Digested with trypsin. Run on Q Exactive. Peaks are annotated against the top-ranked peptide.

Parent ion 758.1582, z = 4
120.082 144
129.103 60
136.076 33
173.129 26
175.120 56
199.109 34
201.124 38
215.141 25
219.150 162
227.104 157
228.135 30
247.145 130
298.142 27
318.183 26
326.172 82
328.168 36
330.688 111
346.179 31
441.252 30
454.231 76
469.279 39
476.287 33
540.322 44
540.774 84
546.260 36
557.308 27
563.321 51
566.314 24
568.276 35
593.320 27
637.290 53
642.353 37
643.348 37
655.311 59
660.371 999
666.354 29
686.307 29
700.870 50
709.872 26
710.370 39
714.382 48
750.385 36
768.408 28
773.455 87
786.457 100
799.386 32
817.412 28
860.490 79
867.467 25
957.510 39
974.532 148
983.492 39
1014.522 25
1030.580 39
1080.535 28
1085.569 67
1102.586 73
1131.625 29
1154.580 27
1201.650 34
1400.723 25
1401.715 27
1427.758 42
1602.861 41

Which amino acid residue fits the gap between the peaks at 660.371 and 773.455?
Observed difference: 113.084. Matching residue: leucine or isoleucine (L/I). Residue mass: 113.084.

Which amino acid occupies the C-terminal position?
Arginine, R.

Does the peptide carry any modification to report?
No modification to report.

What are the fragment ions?
175.120 y1 | 476.287 y4 | 563.321 y5 | 660.371 y6 | 330.688 y6^2 | 773.455 y7 | 860.490 y8 | 974.532 y9 | 1102.586 y10 | 1201.650 y11 | 1427.758 y13 | 714.382 y13^2 | 247.145 b2 | 318.183 b3 | 786.457 b8 | 1030.580 b10 | 1131.625 b11 | 566.314 b11^2 | 666.354 b13^2 | 709.872 b14^2 | 1602.861 b16 | 1085.569 b21^2 | 642.353 y6-H2O | 643.348 y6-NH3 | 957.510 y9-NH3 | 557.308 b11-H2O^2 | 593.320 b12-NH3^2 | 1400.723 b14-H2O | 1401.715 b14-NH3 | 700.870 b14-H2O^2 | 219.150 a2 | 173.129 SL-CO internal | 199.109 PE-CO internal | 201.124 SL internal | 215.141 LT internal | 227.104 PE internal | 228.135 VQ internal | 298.142 APE internal | 326.172 PEV internal | 328.168 PFT-H2O internal | 346.179 PFT internal | 441.252 PVPF internal | 454.231 PEVQ internal | 546.260 PFTAE internal | 568.276 PEVQN internal | 655.311 PEVQNS internal | 120.082 immonium F | 710.370 b14^2 13C

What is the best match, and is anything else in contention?
VFASGKPVPFTAESLAPEVQNSIPSSLTR
ID confidence: very high, 99%

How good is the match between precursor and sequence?
The calculated m/z is 758.1540, so the error is +5.5 ppm.